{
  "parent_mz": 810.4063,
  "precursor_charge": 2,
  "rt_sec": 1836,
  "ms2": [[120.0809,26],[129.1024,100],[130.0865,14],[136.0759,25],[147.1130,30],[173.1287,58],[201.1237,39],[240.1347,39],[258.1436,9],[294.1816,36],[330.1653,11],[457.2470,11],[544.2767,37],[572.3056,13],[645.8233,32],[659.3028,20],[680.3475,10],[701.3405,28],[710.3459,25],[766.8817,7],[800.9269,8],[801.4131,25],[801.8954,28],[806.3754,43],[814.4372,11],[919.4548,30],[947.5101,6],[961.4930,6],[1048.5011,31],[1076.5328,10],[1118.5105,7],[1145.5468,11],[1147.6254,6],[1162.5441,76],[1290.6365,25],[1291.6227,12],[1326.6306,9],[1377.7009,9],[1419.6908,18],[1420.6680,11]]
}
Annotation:
147.1130,y(1) +K
294.1816,y(2) +F
457.2470,y(3) +Y
544.2767,y(4) +S
659.3028,y(5) +D
806.3754,y(6) +F
919.4548,y(7) +I
1048.5011,y(8) +E
1162.5441,y(9) +N
1290.6365,y(10) +K
645.8233,y(10)++
1419.6908,y(11) +E
710.3459,y(11)++
766.8817,y(12)++ +L
201.1237,b(2) +SL
330.1653,b(3) +E
572.3056,b(5) +KN
701.3405,b(6) +E
814.4372,b(7) +I
961.4930,b(8) +F
1076.5328,b(9) +D
1326.6306,b(11) +SY
129.1024,y(1)-H2O
130.0865,y(1)-NH3
1145.5468,b(10)-H2O
173.1287,a(2)
801.8954,p-NH3++
240.1347,int. EK-H2O
258.1436,int. EK
120.0809,imm(F)
136.0759,imm(Y)
Top candidate: SLEKNEIFDSYFK - 0.99
Formula: C75H110N16O24; Monoisotopic mass: 1618.7879 Da; Error: +6.3 ppm; Matched intensity: 90%; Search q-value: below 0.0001; From protein: Dihydroneopterin aldolase (mptD, Q6M0M7); Residues: 5-17; Protein's organism: Methanococcus maripaludis; Measured neutral mass: 1618.798 Da

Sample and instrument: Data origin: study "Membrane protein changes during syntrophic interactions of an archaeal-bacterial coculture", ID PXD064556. Species in the dataset: Nitratidesulfovibrio vulgaris str. Hildenborough and Methanococcus maripaludis S2. Sample conditions: treatment: monoculture; material: whole cells; medium: CCMA medium, anaerobic, 37 °C; time: stationary phase. Protein digestion was performed with trypsin. MS instrument: Orbitrap Exploris 480 | fragmentation: HCD.